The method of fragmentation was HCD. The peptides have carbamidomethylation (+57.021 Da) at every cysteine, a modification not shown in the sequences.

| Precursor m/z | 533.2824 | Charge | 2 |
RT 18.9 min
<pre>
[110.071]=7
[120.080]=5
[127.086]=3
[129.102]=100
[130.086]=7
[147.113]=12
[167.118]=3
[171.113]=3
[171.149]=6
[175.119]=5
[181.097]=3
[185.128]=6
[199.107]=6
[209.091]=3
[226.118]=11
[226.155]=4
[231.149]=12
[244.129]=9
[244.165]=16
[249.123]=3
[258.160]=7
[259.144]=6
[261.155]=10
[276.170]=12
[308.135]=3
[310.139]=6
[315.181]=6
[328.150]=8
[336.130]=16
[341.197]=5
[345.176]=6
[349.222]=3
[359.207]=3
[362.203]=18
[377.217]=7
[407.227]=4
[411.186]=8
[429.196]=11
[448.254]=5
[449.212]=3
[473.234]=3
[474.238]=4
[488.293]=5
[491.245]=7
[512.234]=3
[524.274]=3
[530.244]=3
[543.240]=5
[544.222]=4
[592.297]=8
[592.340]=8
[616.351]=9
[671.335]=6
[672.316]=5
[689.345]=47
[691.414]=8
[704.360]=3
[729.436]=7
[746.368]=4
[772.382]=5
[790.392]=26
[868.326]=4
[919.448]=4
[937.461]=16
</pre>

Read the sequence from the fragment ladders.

The precursor appears at m/z 533.2824 with charge 2+; its neutral mass is 1064.550 Da.

y series (read from the C-terminus; start 19.018, water plus a proton):
y1 147.113: +128.095 = K
y2 261.155: +114.042 = N
y3 362.203: +101.048 = T
y4 491.245: +129.042 = E
y5 592.297: +101.052 = T
y6 689.345: +97.048 = P
y7 790.392: +101.047 = T
y8 937.461: +147.069 = F
From the final y ion to the whole peptide (MH+): 128.10 = K

b ions read from the N-terminal end; the starting point is a proton (1.007):
b2 276.170: +275.163 = a gap that fits F + K (order open)
b3 377.217: +101.047 = T
b? 704.360: +327.143 = a stretch that the mass alone does not identify
b? 919.448: +215.088 = a gap that fits N + T, or Q + S (order open)
Between the last b ion and the whole peptide (MH+ - H2O): 128.10 = K

The matching peptide is KFTPTETNK; 1064.550 Da is its calculated mass.

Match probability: 99%
Peak labels: 147.113 -> y1+ | 261.155 -> y2+ | 362.203 -> y3+ | 491.245 -> y4+ | 592.297 -> y5+ | 689.345 -> y6+ | 345.176 -> y6++ | 790.392 -> y7+ | 937.461 -> y8+ | 276.170 -> b2+ | 377.217 -> b3+ | 704.360 -> b6+ | 919.448 -> b8+ | 129.102 -> y1-H2O+ | 130.086 -> y1-NH3+ | 244.129 -> y2-NH3+ | 473.234 -> y4-H2O+ | 671.335 -> y6-H2O+ | 672.316 -> y6-NH3+ | 772.382 -> y7-H2O+ | 258.160 -> b2-H2O+ | 259.144 -> b2-NH3+ | 359.207 -> b3-H2O+ | 349.222 -> a3+ | 524.274 -> parent-H2O++ | 171.113 -> int TP-CO | 181.097 -> int TP-H2O | 199.107 -> int TP | 249.123 -> int FT | 310.139 -> int PTE-H2O | 328.150 -> int PTE | 429.196 -> int TPTE | 543.240 -> int PTETN | 120.080 -> F immonium